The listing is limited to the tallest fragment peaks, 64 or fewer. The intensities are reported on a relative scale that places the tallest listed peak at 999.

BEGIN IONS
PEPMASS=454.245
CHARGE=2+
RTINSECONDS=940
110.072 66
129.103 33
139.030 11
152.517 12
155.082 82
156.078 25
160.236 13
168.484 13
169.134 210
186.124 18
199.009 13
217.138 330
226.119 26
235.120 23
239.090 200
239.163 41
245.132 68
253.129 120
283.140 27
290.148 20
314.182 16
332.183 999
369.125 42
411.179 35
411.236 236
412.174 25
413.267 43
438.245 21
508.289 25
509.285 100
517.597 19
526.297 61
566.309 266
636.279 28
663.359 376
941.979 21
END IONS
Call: IMPGAGKPH
P(correct): 0.99
Other candidates: none
Mods: none; Monoisotopic mass: 906.4746 Da; Intensity explained: 77%; Taxon: Homo sapiens
What each peak is:
110.072 Imm-H
155.082 internal PG
156.078 y1
186.124 internal GK
217.138 a2
226.119 internal PGA
235.120 y2-18
245.132 b2
253.129 y2
283.140 internal PGAG
314.182 internal GAGK
332.183 y7^2+
411.236 internal PGAGK
438.245 y4
508.289 internal PGAGKP
509.285 y5
566.309 y6
663.359 y7

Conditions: Source organism: Homo sapiens. Fragmentation mode: HCD.